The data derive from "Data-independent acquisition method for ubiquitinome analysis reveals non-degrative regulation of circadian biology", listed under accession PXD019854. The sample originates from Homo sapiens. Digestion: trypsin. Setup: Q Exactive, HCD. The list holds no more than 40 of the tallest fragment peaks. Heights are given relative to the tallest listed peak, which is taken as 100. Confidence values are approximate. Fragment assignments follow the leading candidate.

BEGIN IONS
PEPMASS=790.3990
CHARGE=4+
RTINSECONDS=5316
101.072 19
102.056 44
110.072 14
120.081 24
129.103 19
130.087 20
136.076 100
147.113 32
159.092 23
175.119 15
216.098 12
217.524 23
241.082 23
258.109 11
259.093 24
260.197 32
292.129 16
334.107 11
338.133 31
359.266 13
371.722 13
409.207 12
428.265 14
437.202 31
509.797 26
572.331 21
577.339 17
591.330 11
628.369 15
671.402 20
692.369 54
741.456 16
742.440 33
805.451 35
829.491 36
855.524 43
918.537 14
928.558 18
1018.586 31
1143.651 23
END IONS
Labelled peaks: 147.113 = y1; 260.197 = y2; 359.266 = y3; 577.339 = y5; 692.369 = y6; 805.451 = y7; 918.537 = y8; 572.331 = b5; 671.402 = b6; 742.440 = b7; 371.722 = b7(2+); 855.524 = b8; 428.265 = b8(2+); 1018.586 = b9; 509.797 = b9(2+); 591.330 = b10(2+); 129.103 = y1-H2O; 130.087 = y1-NH3; 628.369 = y6-CH4SO; 741.456 = y7-CH4SO; 216.098 = QS internal; 241.082 = EE-H2O internal; 258.109 = EQ internal; 259.093 = EE internal; 292.129 = YQ internal; 334.107 = DM(+15.99)A internal; 101.072 = imm. Q; 102.056 = imm. E; 110.072 = imm. H; 136.076 = imm. Y
Ranked matches:
#1 LAHHLVALYYQSEEQAEEELLDM(+15.99)AVLK | confident, 99%
Modifications: oxidation on M23; Calculated monoisotopic mass: 3157.5642 Da; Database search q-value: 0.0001; Source protein: DNA replication licensing factor MCM4 (MCM4, P33991); Residues: 662-688; Measured neutral mass: 3157.567 Da; Order not fixed by the main ion series: L1-L5, Q11-E19, M23-A24